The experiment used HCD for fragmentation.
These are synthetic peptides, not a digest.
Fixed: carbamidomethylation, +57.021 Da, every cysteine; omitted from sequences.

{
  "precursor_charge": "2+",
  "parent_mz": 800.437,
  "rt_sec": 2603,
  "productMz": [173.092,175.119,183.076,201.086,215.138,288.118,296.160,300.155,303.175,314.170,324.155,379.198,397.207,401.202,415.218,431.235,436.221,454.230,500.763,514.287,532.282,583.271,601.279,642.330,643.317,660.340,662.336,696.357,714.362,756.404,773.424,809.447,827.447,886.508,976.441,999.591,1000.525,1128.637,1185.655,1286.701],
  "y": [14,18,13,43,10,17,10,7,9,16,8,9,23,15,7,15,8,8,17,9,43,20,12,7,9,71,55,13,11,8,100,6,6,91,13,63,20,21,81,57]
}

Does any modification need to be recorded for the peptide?
No modifications to list.

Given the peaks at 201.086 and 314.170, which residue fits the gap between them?
The gap is 113.084, which matches leucine or isoleucine (L/I), residue mass 113.084.

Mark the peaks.
173.092 is a2+, 175.119 is y1+, 183.076 is b2-H2O+, 201.086 is b2+, 215.138 is int(LT), 288.118 is int(TGE), 296.160 is b3-H2O+, 300.155 is int(GEL), 303.175 is y2+, 314.170 is b3+, 397.207 is b4-H2O+, 401.202 is int(LTGE), 415.218 is b4+, 431.235 is y3+, 454.230 is b5-H2O+, 532.282 is y4+, 583.271 is b6-H2O+, 601.279 is b6+, 642.330 is y5-H2O+, 643.317 is y5-NH3+, 660.340 is y5+, 696.357 is b7-H2O+, 714.362 is b7+, 756.404 is y6-NH3+, 773.424 is y6+, 827.447 is b8+, 886.508 is y7+, 999.591 is y8+, 1128.637 is y9+, 1185.655 is y10+, 1286.701 is y11+

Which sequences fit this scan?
{"EALTGELLLQTQQR": "99%"}